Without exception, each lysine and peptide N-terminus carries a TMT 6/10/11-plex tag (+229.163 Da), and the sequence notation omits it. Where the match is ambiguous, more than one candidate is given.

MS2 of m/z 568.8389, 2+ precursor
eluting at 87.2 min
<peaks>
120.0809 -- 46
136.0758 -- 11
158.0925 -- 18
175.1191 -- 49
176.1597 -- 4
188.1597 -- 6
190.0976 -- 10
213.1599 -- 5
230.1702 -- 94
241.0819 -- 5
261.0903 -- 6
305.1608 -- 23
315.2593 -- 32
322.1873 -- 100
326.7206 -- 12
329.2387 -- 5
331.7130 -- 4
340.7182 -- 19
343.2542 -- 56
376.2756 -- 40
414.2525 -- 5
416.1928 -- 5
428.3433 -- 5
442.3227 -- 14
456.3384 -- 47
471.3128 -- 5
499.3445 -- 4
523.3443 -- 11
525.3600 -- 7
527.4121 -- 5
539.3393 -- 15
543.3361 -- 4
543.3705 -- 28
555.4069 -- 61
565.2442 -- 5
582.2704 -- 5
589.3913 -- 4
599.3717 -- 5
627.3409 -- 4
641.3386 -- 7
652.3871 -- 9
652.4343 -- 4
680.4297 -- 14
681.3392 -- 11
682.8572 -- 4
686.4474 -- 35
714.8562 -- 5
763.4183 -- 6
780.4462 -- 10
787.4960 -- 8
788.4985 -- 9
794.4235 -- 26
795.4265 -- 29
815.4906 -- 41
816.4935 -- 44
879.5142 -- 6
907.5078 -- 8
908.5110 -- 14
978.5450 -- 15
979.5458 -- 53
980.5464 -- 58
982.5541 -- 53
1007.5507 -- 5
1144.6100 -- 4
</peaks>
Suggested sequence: IIVMEFR, 0.99
Neutral mass: 1135.663 Da
Residues the ladder does not order: none
Assignments:
* 175.1191 = y(1)
* 322.1873 = y(2)
* 582.2704 = y(4)
* 681.3392 = y(5)
* 794.4235 = y(6)
* 343.2542 = b(1)
* 456.3384 = b(2)
* 555.4069 = b(3)
* 686.4474 = b(4)
* 815.4906 = b(5)
* 158.0925 = y(1)-NH3
* 305.1608 = y(2)-NH3
* 565.2442 = y(4)-NH3
* 315.2593 = a(1)
* 428.3433 = a(2)
* 527.4121 = a(3)
* 787.4960 = a(5)
* 213.1599 = int(IV)
* 261.0903 = int(ME)
* 120.0809 = Imm-F
* 230.1702 = intact tag

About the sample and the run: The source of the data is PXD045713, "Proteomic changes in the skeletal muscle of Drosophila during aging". Taxon: Drosophila melanogaster. Protease used: trypsin. Mass spectrometer Orbitrap Fusion, fragmentation HCD.